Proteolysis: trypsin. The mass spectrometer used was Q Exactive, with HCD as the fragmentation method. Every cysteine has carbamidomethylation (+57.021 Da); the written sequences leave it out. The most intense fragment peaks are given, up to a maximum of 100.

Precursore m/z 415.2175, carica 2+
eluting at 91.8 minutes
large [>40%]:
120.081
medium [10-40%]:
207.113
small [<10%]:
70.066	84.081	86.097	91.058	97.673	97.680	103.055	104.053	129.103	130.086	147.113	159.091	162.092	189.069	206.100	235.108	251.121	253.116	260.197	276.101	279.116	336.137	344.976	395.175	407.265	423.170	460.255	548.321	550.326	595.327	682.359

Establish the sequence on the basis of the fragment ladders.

A neutral mass of 828.420 Da follows from the precursor at m/z 415.2175 with charge 2+.

y ions read from the C-terminal end; the starting point is water plus a proton (19.018):
y1 147.113: +128.095 = K
y2 260.197: +113.084 = L/I
y3 407.265: +147.068 = F
y5 595.327: +188.062 = possibly G + M, or S + T (order not shown)
y6 682.359: +87.032 = S
Whole peptide (MH+) minus the last y ion: 147.07 = F

b ladder from the N-terminus, baseline proton = 1.007:
b2 235.108: +234.101 = possibly A + Y, or F + S, or H + P (order not shown)
b4 423.170: +188.062 = possibly G + M, or S + T (order not shown)
Gap from the last b ion to MH+ - H2O: 388.25 = a stretch of undetermined residues

Sequence with mass gaps: FS[188.062]FLK. I and L are not distinguished.

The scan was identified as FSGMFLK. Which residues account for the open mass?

- GM: calculated 188.062, observed 188.062
Calculated mass 828.420 Da; observed 828.420 Da.

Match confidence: near certain
Fragment ions: 120.08 (imm. F), 207.11 (a_2+), 682.36 (y_6+), 260.20 (y_2+), 147.11 (y_1+), 595.33 (y_5+), 104.05 (imm. M), 336.14 (internal GMF), 276.10 (internal SGM), 407.27 (y_3+), 423.17 (b_4+), 129.10 (y_1-H2O+), 130.09 (y_1-NH3+), 84.08 (imm. K-NH3), 86.10 (imm. L/I), 235.11 (b_2+), 251.12 (internal MF-CO), 189.07 (internal GM), 395.18 (a_4+), 279.12 (internal MF)